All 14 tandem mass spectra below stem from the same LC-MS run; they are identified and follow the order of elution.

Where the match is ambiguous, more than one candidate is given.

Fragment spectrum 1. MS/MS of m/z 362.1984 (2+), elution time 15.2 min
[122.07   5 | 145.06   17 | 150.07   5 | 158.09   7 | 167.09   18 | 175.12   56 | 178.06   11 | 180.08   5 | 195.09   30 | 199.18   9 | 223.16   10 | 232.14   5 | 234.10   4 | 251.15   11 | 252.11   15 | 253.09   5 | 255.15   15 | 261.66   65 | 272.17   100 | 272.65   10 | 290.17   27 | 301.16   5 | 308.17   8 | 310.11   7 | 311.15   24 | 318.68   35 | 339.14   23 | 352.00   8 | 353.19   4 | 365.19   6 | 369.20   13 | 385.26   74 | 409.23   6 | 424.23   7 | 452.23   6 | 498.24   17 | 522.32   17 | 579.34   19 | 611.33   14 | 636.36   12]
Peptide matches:
1. SGGHLPR (0.99)
Calculated monoisotopic mass: 722.3824 Da
Fragment assignments: 145.06 is b2 | 158.09 is y1-NH3 | 167.09 is int GH-CO | 175.12 is y1 | 195.09 is int GH | 223.16 is int HL-CO | 251.15 is int HL | 252.11 is int GGH | 255.15 is y2-NH3 | 261.66 is y4^2 | 272.17 is y2 | 290.17 is y5^2 | 308.17 is int GHL | 311.15 is a4 | 318.68 is y6^2 | 339.14 is b4 | 353.19 is precursor-H2O^2 | 365.19 is int GGHL | 385.26 is y3 | 424.23 is a5 | 452.23 is b5 | 522.32 is y4 | 579.34 is y5 | 636.36 is y6

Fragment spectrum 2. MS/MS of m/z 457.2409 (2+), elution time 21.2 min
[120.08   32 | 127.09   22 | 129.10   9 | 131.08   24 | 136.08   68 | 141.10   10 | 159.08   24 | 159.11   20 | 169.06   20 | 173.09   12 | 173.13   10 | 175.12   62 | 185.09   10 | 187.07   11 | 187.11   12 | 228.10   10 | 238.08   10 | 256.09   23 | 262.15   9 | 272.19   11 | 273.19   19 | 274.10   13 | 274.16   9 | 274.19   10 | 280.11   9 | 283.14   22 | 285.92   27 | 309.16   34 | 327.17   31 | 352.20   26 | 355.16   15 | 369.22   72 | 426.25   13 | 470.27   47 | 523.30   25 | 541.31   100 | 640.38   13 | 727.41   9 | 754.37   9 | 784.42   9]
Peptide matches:
1. EGSVATPPR (0.99)
Calculated monoisotopic mass: 912.4665 Da
Fragment assignments: 159.08 is a2 | 159.11 is int SV-CO | 169.06 is b2-H2O | 173.09 is int AT | 175.12 is y1 | 187.07 is b2 | 187.11 is int SV | 256.09 is b3-H2O | 262.15 is y5-H2O^2 | 274.10 is b3 | 352.20 is y3-NH3 | 355.16 is b4-H2O | 369.22 is y3 | 470.27 is y4 | 523.30 is y5-H2O | 541.31 is y5 | 640.38 is y6 | 727.41 is y7 | 784.42 is y8

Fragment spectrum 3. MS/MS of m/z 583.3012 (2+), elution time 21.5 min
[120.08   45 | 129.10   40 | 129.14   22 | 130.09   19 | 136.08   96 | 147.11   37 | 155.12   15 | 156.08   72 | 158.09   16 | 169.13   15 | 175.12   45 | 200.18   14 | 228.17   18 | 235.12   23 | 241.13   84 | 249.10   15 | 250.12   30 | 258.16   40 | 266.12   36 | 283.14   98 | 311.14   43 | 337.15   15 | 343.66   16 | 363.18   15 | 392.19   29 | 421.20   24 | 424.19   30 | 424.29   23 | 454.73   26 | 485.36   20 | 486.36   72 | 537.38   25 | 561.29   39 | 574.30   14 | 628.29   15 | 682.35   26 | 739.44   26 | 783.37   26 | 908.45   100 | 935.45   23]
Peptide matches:
1. TRPETTFGTR (0.90)
Calculated monoisotopic mass: 1164.5887 Da
Fragment assignments: 120.08 is imm(F) | 158.09 is y1-NH3 | 175.12 is y1 | 241.13 is b2-NH3 | 258.16 is b2 | 454.73 is y8^2 | 574.30 is precursor-H2O^2 | 682.35 is y6 | 908.45 is y8

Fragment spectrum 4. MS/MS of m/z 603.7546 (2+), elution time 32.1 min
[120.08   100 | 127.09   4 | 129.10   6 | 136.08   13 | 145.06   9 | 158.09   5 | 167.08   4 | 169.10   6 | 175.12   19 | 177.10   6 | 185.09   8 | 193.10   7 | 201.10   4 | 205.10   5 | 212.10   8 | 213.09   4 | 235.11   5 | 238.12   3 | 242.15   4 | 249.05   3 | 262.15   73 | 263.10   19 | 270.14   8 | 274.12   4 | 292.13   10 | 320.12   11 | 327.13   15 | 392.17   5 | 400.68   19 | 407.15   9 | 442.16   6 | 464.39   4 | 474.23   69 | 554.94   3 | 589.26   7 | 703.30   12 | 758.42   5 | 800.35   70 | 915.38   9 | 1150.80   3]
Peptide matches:
1. SGFDPNDPDSR (0.99)
Calculated monoisotopic mass: 1205.4949 Da
Fragment assignments: 120.08 is imm(F) | 145.06 is b2 | 158.09 is y1-NH3 | 175.12 is y1 | 177.10 is int GF-CO | 185.09 is int DP-CO | 205.10 is int GF | 212.10 is int PN | 213.09 is int DP | 235.11 is int FD-CO | 262.15 is y2 | 263.10 is int FD | 274.12 is b3-H2O | 292.13 is b3 | 320.12 is int GFD | 327.13 is int DPN | 392.17 is y7-NH3^2 | 400.68 is y7^2 | 407.15 is b4 | 442.16 is int DPND | 474.23 is y4 | 589.26 is y5 | 703.30 is y6 | 800.35 is y7 | 915.38 is y8

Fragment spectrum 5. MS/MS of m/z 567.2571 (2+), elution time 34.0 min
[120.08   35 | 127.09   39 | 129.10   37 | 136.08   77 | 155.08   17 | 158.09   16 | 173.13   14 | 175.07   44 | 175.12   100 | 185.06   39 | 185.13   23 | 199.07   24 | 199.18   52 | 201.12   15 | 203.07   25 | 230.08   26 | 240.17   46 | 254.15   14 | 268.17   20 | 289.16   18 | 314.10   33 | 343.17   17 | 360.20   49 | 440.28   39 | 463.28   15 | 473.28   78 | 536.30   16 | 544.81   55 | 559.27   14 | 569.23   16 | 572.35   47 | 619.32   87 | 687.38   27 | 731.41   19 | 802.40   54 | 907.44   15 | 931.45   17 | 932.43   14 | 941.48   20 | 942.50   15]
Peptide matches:
1. DSEDDVIANR (0.99)
Calculated monoisotopic mass: 1132.4996 Da
Fragment assignments: 158.09 is y1-NH3 | 175.07 is a2 | 175.12 is y1 | 185.06 is b2-H2O | 185.13 is int IA | 203.07 is b2 | 289.16 is y2 | 314.10 is b3-H2O | 343.17 is y3-NH3 | 360.20 is y3 | 473.28 is y4 | 572.35 is y5 | 687.38 is y6 | 802.40 is y7 | 931.45 is y8

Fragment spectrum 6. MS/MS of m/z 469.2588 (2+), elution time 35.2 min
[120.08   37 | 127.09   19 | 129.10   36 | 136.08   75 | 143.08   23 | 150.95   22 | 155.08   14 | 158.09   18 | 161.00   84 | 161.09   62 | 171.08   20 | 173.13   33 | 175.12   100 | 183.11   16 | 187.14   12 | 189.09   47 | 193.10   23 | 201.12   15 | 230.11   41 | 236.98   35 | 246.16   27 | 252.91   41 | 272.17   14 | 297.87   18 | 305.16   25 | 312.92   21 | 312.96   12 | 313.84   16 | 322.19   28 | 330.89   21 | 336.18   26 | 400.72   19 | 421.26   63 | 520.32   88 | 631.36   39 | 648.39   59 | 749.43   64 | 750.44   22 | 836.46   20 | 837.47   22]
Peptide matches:
1. TSTQVVFR (0.99)
Calculated monoisotopic mass: 936.5029 Da
Fragment assignments: 120.08 is imm(F) | 158.09 is y1-NH3 | 161.09 is a2 | 171.08 is b2-H2O | 175.12 is y1 | 189.09 is b2 | 230.11 is int TQ | 305.16 is y2-NH3 | 322.19 is y2 | 421.26 is y3 | 520.32 is y4 | 631.36 is y5-NH3 | 648.39 is y5 | 749.43 is y6 | 836.46 is y7

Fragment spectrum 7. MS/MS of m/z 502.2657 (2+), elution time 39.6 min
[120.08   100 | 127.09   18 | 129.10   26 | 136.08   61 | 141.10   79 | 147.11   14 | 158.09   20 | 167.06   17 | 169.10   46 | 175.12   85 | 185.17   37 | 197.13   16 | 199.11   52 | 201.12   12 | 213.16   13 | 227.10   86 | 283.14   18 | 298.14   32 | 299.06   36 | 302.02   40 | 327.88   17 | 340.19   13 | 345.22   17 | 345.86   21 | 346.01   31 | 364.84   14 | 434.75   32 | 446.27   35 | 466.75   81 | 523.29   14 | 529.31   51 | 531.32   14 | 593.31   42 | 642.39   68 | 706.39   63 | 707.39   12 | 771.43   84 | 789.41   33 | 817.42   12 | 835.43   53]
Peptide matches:
1. APEIM[Oxidation]TGLR (0.99)
Calculated monoisotopic mass: 1002.5168 Da
Fragment assignments: 141.10 is a2 | 158.09 is y1-NH3 | 169.10 is b2 | 175.12 is y1 | 298.14 is b3 | 340.19 is int PEI | 345.22 is y3 | 434.75 is y8-CH4SO^2 | 446.27 is y4 | 466.75 is y8^2 | 529.31 is y5-CH4SO | 593.31 is y5 | 642.39 is y6-CH4SO | 706.39 is y6 | 771.43 is y7-CH4SO | 817.42 is y7-H2O | 835.43 is y7

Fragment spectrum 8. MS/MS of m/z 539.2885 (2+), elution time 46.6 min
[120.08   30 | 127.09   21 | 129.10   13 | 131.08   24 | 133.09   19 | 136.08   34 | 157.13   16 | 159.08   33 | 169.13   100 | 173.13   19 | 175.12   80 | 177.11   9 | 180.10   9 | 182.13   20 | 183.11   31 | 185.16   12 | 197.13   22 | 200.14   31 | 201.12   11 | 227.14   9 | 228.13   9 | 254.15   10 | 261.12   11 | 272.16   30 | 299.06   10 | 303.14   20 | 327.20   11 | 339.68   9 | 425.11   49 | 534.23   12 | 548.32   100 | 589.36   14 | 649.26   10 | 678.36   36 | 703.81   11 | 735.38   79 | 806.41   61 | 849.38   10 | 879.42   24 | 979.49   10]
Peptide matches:
1. SALAGPTSFAR (0.90)
Calculated monoisotopic mass: 1076.5615 Da
Fragment assignments: 120.08 is imm(F) | 131.08 is a2 | 159.08 is b2 | 175.12 is y1 | 254.15 is b3-H2O | 272.16 is b3 | 339.68 is y6^2 | 678.36 is y6 | 735.38 is y7 | 806.41 is y8

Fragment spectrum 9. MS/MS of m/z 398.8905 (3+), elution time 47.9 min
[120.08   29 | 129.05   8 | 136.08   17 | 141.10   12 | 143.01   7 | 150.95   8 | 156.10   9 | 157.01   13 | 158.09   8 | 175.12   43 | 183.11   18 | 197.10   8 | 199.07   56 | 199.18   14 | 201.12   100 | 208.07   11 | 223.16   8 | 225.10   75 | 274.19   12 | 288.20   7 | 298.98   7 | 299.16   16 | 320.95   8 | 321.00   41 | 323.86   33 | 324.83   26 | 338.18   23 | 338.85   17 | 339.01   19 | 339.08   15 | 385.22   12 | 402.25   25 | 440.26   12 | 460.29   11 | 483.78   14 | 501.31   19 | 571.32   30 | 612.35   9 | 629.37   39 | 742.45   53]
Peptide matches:
1. DLSHLQVQVR (0.99)
Calculated monoisotopic mass: 1193.6517 Da
Fragment assignments: 158.09 is y1-NH3 | 175.12 is y1 | 201.12 is a2 | 274.19 is y2 | 338.18 is int LSH | 385.22 is y3-NH3 | 402.25 is y3 | 440.26 is y7^2 | 483.78 is y8^2 | 501.31 is y4 | 612.35 is y5-NH3 | 629.37 is y5 | 742.45 is y6

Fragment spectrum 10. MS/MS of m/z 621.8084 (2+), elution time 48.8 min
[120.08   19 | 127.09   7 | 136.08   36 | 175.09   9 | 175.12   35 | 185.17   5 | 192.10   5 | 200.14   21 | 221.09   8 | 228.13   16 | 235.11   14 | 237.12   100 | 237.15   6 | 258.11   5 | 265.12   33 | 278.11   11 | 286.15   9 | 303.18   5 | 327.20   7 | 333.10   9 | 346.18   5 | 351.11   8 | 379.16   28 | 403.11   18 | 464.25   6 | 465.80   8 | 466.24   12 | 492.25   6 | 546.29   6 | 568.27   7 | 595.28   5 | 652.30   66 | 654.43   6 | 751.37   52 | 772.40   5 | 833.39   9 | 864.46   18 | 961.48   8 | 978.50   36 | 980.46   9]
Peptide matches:
1. TYNLVGEYQR (0.99)
Calculated monoisotopic mass: 1241.6041 Da
Fragment assignments: 136.08 is imm(Y) | 175.12 is y1 | 200.14 is int NL-CO | 228.13 is int NL | 237.12 is a2 | 265.12 is b2 | 278.11 is int YN | 286.15 is y2-NH3 | 303.18 is y2 | 327.20 is int NLV | 379.16 is b3 | 464.25 is a4 | 466.24 is y3 | 492.25 is b4 | 595.28 is y4 | 652.30 is y5 | 751.37 is y6 | 864.46 is y7 | 961.48 is y8-NH3 | 978.50 is y8

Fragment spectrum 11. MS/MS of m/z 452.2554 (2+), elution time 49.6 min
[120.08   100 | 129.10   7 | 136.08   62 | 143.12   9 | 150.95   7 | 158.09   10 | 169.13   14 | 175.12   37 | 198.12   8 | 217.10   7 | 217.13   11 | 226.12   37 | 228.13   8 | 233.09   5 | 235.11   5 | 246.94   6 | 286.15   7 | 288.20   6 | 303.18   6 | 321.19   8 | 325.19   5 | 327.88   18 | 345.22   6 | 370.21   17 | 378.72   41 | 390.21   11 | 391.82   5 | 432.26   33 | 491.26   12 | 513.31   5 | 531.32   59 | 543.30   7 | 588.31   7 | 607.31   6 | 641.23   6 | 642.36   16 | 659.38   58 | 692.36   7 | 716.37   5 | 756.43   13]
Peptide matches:
1. FPQVSGLR (0.99)
Calculated monoisotopic mass: 902.4974 Da
Fragment assignments: 120.08 is imm(F) | 158.09 is y1-NH3 | 175.12 is y1 | 198.12 is int PQ-CO | 217.13 is a2 | 226.12 is int PQ | 228.13 is int QV | 288.20 is y2 | 321.19 is y6-H2O^2 | 325.19 is int PQV | 345.22 is y3 | 370.21 is y7-NH3^2 | 378.72 is y7^2 | 432.26 is y4 | 513.31 is y5-H2O | 531.32 is y5 | 642.36 is y6-NH3 | 659.38 is y6 | 756.43 is y7

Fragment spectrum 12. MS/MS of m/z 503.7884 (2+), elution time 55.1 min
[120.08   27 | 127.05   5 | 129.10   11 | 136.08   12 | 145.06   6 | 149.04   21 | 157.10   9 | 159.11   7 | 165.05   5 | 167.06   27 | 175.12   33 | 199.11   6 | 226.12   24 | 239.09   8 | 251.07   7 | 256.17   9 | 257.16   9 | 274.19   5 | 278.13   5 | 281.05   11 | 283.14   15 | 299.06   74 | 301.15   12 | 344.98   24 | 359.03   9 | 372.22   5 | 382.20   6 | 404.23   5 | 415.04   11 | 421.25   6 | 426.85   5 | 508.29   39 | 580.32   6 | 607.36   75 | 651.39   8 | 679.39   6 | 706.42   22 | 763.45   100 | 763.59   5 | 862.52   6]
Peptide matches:
1. GSVGVVSFVR (0.99)
Calculated monoisotopic mass: 1005.5607 Da
Fragment assignments: 120.08 is imm(F) | 127.05 is b2-H2O | 129.10 is int VG-CO | 145.06 is b2 | 157.10 is int VG | 175.12 is y1 | 226.12 is b3-H2O | 256.17 is int VGV | 257.16 is y2-NH3 | 274.19 is y2 | 283.14 is b4-H2O | 301.15 is b4 | 382.20 is b5-H2O | 404.23 is y3-NH3 | 421.25 is y3 | 508.29 is y4 | 607.36 is y5 | 706.42 is y6 | 763.45 is y7 | 862.52 is y8

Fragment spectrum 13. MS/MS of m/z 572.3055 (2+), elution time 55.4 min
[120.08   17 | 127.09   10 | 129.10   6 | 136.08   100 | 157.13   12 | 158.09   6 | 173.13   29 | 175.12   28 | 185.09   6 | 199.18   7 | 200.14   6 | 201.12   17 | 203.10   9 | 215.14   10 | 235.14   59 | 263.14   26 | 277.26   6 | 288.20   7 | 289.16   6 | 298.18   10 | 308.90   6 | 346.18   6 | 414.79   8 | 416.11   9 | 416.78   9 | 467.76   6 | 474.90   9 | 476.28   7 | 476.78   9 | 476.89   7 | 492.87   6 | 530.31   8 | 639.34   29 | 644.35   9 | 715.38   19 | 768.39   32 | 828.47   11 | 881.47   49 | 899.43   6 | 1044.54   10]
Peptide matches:
1. VYLEYTSIR (0.99)
Calculated monoisotopic mass: 1142.5972 Da
Fragment assignments: 136.08 is imm(Y) | 158.09 is y1-NH3 | 173.13 is int SI-CO | 175.12 is y1 | 201.12 is int SI | 235.14 is a2 | 263.14 is b2 | 288.20 is y2 | 476.28 is y4 | 639.34 is y5 | 768.39 is y6 | 881.47 is y7 | 1044.54 is y8

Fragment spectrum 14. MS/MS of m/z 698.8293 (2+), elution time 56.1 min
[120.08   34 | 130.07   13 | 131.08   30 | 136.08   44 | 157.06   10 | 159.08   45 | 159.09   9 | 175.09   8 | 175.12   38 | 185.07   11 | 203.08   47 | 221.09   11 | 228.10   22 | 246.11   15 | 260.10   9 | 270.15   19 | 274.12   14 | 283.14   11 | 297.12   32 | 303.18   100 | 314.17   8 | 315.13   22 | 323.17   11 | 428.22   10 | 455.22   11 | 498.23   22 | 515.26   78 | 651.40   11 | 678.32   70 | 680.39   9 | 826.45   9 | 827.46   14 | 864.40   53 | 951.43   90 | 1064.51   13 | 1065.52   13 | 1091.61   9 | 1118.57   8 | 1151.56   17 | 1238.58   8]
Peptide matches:
1. SASSLSWYPDGAR (0.99)
Calculated monoisotopic mass: 1395.6419 Da
Fragment assignments: 131.08 is a2 | 136.08 is imm(Y) | 159.08 is b2 | 175.12 is y1 | 228.10 is b3-H2O | 246.11 is b3 | 274.12 is int SW | 303.18 is y3 | 315.13 is b4-H2O | 428.22 is b5-H2O | 498.23 is y5-NH3 | 515.26 is y5 | 678.32 is y6 | 864.40 is y7 | 951.43 is y8 | 1064.51 is y9 | 1065.52 is y9 13C | 1151.56 is y10 | 1238.58 is y11

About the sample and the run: Proteolysis was carried out with trypsin.